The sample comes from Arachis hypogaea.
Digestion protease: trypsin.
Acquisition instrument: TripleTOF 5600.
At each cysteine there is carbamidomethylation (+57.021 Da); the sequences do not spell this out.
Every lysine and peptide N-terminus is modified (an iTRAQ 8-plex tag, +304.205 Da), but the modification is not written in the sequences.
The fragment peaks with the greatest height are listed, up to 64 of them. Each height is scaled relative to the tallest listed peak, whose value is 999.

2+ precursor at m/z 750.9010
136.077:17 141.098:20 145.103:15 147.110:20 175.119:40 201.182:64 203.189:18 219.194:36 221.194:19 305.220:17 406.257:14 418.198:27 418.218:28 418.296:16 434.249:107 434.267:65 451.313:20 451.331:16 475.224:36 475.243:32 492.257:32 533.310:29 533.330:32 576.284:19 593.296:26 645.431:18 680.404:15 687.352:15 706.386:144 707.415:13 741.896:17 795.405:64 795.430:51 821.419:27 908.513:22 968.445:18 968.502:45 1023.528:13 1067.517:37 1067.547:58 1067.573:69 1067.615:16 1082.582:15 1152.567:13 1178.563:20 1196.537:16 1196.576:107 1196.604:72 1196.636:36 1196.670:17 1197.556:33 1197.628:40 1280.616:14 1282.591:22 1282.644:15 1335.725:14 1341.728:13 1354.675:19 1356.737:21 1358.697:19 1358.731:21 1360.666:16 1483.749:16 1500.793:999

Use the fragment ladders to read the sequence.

Since the precursor at m/z 750.9010 has charge 2+, its neutral mass is 1499.787 Da.

Here is the y series, read from the C-terminus and starting from water plus a proton (19.018):
y1 175.119: +156.101 = R
y 492.257: +317.138 = a mass that would fit M + W
y 593.296: +101.039 = T
y 706.386: +113.090 = L/I
y 821.419: +115.033 = D
y 968.502: +147.083 = F
Difference between MH+ and the last y ion: 532.29 = a mass that would fit M + P, or N + N, after taking off the terminal +304.21

b ions, from the N-terminus, starting at a proton (1.007):
b1 434.249: +433.242 = E with the terminal +304.21
b2 533.330: +99.081 = V
b3 680.404: +147.074 = F
b4 795.430: +115.026 = D
b5 908.513: +113.083 = L/I

Partial sequence: EVFDLT[317.138]R. L stands for leucine or isoleucine, which have the same mass.

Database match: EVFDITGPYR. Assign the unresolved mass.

- GPY: calculated 317.138, observed 317.138
The whole peptide comes to 1499.793 Da, against 1499.787 measured.

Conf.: 0.99
Fragment ions:
  175.119 y1
  492.257 y4
  593.296 y5
  706.386 y6
  821.419 y7
  968.502 y8
  1067.547 y9
  434.249 b1
  533.330 b2
  680.404 b3
  795.430 b4
  908.513 b5
  475.224 y4-17
  576.284 y5-17
  406.257 a1
  741.896 p-18^2
  136.077 imm(Y)